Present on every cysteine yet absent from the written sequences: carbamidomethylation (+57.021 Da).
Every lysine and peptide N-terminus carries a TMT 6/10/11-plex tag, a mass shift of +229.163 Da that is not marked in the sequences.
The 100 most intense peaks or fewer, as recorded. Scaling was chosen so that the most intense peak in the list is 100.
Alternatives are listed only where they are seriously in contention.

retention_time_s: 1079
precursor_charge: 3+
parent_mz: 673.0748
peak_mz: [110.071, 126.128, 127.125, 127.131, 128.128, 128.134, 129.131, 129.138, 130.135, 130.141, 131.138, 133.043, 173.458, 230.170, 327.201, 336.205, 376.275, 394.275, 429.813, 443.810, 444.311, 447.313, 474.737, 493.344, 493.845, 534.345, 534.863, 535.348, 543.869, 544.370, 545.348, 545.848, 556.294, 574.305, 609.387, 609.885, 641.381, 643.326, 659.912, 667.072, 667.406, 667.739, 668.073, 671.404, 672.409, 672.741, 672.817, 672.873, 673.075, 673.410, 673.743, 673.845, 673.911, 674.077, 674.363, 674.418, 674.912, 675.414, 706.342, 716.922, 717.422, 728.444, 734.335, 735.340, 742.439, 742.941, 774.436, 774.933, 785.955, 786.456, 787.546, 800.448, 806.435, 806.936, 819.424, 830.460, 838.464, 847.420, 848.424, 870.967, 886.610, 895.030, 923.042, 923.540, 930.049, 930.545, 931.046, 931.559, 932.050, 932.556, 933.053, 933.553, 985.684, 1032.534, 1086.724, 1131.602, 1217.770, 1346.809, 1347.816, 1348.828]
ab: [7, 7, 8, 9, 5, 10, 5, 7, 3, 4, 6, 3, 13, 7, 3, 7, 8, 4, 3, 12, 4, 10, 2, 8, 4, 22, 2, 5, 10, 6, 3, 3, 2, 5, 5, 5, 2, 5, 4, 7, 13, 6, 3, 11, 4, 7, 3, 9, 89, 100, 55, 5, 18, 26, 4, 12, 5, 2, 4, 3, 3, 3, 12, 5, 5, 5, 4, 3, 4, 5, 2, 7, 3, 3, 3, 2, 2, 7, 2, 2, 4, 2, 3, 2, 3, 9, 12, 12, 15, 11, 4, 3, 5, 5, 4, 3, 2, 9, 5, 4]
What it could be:
* TKVVVTMEHSAK	99%
PTMs: only the fixed ones | Molecular formula: C81[13C]12H160N19[15N]3O24S | Calculated mass: 2016.2010 Da | Matched intensity: 70% | Bonds covered: 9 of 11 | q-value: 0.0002 | From protein: Succinyl-CoA:3-ketoacid coenzyme A transferase 1, mitochondrial (OXCT1, P55809) | Protein positions: 435-446 | Observed mass: 2016.203 Da | Order not shown by the fragments: T1-V3
Assigned peaks: precursor³⁺ M+1 = 673.410 | precursor³⁺ = 673.075 | precursor³⁺ M+2 = 673.743 | precursor³⁺ M+3 = 674.077 | y3 = 534.345 | precursor-H2O³⁺ M+1 = 667.406 | b4²⁺ = 443.810 | y4 = 671.404 | reporter = 128.134 | y2 = 447.313 | b6²⁺ = 543.869 | b8 = 1346.809 | reporter = 127.131 | b5²⁺ = 493.344 | y1 = 376.275 | reporter = 127.125 | whole tag = 230.170 | y4²⁺ = 336.205 | reporter = 129.138 | immonium H = 110.071 | reporter = 126.128 | precursor-H2O³⁺ = 667.072 | y5 = 800.448 | precursor-H2O³⁺ M+2 = 667.739 | b6²⁺ M+1 = 544.370 | reporter = 131.138 | b7²⁺ M+1 = 609.885 | b8 M+1 = 1347.816 | b9²⁺ = 742.439 | reporter = 129.131 | b10²⁺ M+1 = 786.456 | b9²⁺ M+1 = 742.941 | b5 = 985.684 | b7²⁺ = 609.387 | reporter = 128.128 | y7 = 1032.534 | y3 M+1 = 535.348 | b5²⁺ M+1 = 493.845 | y4 M+1 = 672.409 | b10²⁺ = 785.955 | reporter = 130.141 | b3²⁺ = 394.275 | b4 = 886.610 | b8 M+2 = 1348.828 | b4²⁺ M+1 = 444.311 | b6 = 1086.724 | y8 = 1131.602 | reporter = 130.135 | y4-H2O²⁺ = 327.201 | precursor-H2O³⁺ M+3 = 668.073 | b6-H2O²⁺ = 534.863 | b7 = 1217.770 | b3 = 787.546

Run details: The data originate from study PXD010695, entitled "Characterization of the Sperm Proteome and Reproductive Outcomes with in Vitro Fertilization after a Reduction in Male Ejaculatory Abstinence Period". Source species: Homo sapiens. Conditions of this sample: material: sperm from semen; clinical group: normal. Peptides were generated by digestion with trypsin. Instrument: Orbitrap Fusion (fragmentation by HCD).